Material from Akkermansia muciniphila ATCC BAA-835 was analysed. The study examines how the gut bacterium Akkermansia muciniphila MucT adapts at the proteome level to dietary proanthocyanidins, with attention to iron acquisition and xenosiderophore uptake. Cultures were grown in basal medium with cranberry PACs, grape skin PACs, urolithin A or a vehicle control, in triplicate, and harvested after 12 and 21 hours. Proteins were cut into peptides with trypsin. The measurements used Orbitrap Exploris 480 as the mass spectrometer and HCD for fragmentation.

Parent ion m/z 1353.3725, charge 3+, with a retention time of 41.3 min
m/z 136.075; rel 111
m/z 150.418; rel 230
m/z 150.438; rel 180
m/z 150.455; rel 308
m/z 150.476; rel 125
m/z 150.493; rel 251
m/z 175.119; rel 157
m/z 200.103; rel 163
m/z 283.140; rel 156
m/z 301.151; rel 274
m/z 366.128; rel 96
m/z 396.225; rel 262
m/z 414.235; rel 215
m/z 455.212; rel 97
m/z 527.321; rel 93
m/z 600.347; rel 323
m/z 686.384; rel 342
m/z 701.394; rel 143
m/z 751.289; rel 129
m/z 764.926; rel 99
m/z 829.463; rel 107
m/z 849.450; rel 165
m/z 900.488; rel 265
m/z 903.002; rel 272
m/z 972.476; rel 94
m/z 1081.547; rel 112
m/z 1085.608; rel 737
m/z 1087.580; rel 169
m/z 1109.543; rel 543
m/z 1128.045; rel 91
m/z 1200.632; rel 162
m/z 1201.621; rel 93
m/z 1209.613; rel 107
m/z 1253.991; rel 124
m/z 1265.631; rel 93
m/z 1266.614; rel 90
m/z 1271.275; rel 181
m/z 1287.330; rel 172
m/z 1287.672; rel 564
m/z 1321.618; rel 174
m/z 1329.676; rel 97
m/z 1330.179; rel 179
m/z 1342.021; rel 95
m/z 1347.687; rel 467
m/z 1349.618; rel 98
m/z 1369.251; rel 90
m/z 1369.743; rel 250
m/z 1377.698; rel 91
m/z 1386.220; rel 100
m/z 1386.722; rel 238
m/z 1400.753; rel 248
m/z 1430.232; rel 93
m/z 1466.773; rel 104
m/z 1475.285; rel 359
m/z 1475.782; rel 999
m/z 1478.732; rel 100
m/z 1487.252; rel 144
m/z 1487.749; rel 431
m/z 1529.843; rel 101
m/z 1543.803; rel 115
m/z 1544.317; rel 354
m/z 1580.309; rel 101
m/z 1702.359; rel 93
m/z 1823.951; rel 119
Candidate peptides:
1) AQTIIENCVHPDYKNILWDYLKLSDGKAQTPQSIR 0.99
Modified residues: none | Chemical formula: C181H285N49O55S | Calculated mass: 4057.0731 Da | Intensity explained: 72% | Bond coverage: 18 of 34 | From protein: Succinate CoA transferase (Amuc_0206, B2UMA1) | Residues: 440-474 | Species: Akkermansia muciniphila | Precursor neutral mass: 4057.096 Da
Fragment ions:
* 136.075 = imm(Y)
* 175.119 = y1
* 200.103 = b2
* 283.140 = b3-H2O
* 301.151 = b3
* 396.225 = b4-H2O
* 414.235 = b4
* 527.321 = b5
* 600.347 = y5
* 701.394 = y6
* 764.926 = y14(2+)
* 829.463 = y7
* 900.488 = y8
* 903.002 = y16(2+)
* 972.476 = b9
* 1081.547 = a10
* 1085.608 = y10
* 1109.543 = b10
* 1200.632 = y11
* 1265.631 = b21(2+)
* 1287.672 = y12
* 1321.618 = b12
* 1329.676 = b22(2+)
* 1330.179 = b22(2+) isotope
* 1347.687 = precursor-NH3(3+)
* 1369.251 = y23(2+)
* 1369.743 = y23(2+) isotope
* 1377.698 = b23-NH3(2+)
* 1386.220 = b23(2+)
* 1386.722 = b23(2+) isotope
* 1400.753 = y13
* 1466.773 = y25-NH3(2+)
* 1475.285 = y25(2+)
* 1475.782 = y25(2+) isotope
* 1478.732 = b25-NH3(2+)
* 1487.252 = b25(2+)
* 1487.749 = b25(2+) isotope
* 1543.803 = y26(2+)
* 1544.317 = y26(2+) isotope